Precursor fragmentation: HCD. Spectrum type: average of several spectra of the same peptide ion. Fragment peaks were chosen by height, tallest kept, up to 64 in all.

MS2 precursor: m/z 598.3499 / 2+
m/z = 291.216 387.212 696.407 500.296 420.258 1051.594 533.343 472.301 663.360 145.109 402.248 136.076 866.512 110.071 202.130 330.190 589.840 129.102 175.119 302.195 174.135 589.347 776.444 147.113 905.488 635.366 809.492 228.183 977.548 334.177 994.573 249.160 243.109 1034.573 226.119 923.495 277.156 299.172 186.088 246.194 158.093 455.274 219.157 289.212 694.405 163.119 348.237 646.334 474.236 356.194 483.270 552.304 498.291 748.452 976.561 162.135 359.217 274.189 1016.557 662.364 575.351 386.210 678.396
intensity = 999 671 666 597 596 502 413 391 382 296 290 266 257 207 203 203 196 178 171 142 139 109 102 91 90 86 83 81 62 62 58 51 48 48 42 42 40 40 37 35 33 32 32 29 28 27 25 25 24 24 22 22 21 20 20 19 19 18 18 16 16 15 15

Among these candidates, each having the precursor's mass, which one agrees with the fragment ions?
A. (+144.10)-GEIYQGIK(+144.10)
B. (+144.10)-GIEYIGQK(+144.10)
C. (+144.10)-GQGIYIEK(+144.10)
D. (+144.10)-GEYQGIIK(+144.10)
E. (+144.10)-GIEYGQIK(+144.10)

Choose C, (+144.10)-GQGIYIEK(+144.10). The number of matched b and y ions is 4 for A, 4 for B, 14 for C, 4 for D and 4 for E.

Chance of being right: 99%
Labelled peaks: 136.076: immonium Y, 145.109: whole tag, 158.093: QG-28 internal, 174.135: a1, 186.088: QG internal, 202.130: b1, 249.160: IY-28 internal, 274.189: y1-17, 277.156: IY internal, 291.216: y1, 299.172: QGI internal, 302.195: a2, 330.190: b2, 334.177: GIY internal, 359.217: a3, 387.212: b3, 402.248: y2-18, 420.258: y2, 472.301: a4, 483.270: b4-17, 500.296: b4, 533.343: y3, 589.347: parent-18^2+, 589.840: parent-17^2+, 635.366: a5, 646.334: b5-17, 663.360: b5, 678.396: y4-18, 696.407: y4, 748.452: a6, 776.444: b6, 809.492: y5, 866.512: y6, 905.488: b7, 976.561: y7-18, 977.548: y7-17, 994.573: y7